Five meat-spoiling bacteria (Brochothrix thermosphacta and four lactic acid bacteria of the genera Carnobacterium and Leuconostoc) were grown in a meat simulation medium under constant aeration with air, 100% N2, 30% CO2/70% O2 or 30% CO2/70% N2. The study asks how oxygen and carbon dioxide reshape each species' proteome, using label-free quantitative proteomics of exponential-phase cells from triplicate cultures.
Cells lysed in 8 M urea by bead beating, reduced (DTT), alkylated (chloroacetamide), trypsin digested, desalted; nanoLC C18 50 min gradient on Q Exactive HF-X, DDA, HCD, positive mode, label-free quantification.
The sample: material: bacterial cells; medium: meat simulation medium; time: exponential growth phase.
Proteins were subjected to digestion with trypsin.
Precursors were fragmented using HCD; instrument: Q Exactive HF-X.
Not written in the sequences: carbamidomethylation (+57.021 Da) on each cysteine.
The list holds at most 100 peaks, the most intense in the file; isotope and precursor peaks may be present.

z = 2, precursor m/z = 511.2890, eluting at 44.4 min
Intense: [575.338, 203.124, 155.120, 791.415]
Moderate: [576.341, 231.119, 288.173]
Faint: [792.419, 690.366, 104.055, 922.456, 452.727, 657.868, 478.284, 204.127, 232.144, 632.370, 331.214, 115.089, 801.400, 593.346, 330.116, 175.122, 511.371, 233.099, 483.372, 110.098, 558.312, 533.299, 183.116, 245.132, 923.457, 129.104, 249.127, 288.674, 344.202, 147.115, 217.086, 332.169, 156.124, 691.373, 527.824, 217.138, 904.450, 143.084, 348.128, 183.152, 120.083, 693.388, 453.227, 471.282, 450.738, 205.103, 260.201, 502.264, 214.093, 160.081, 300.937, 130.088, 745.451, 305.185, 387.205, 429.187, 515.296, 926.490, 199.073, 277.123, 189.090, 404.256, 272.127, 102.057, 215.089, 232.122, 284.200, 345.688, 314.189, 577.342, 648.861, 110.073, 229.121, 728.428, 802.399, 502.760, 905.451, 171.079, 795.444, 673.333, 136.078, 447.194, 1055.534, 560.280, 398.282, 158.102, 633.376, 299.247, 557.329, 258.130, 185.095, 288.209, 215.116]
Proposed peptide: EFIVEVSAK
Certainty: strong, 90%
PTMs: none; Cleavages seen: 6 of 8; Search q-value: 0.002; Protein match: Ribonuclease 3 (rnc, A0A2R8A0L4); Location: 193-201; Protein's organism: Carnobacterium divergens; Precursor neutral mass: 1020.563 Da
Peak labels: a1 102.057; immonium F 120.083; y1-H2O 129.104; y1-NH3 130.088; y1 147.115; a2 249.127; b2 277.123; y3 305.185; y4 404.256; y5-H2O 515.296; y5 533.299; y6 632.370; y6 iso1 633.376; y7-NH3 728.428; y7 745.451
Likely co-fragmented peptide: VMTDPFVGR (2+), giving y1 175.122; b2 231.119; y2 232.144; y3 331.214; b3 332.169; b4 447.194; y4 478.284; y5 575.338; y6 690.366; y7 791.415; y8 922.456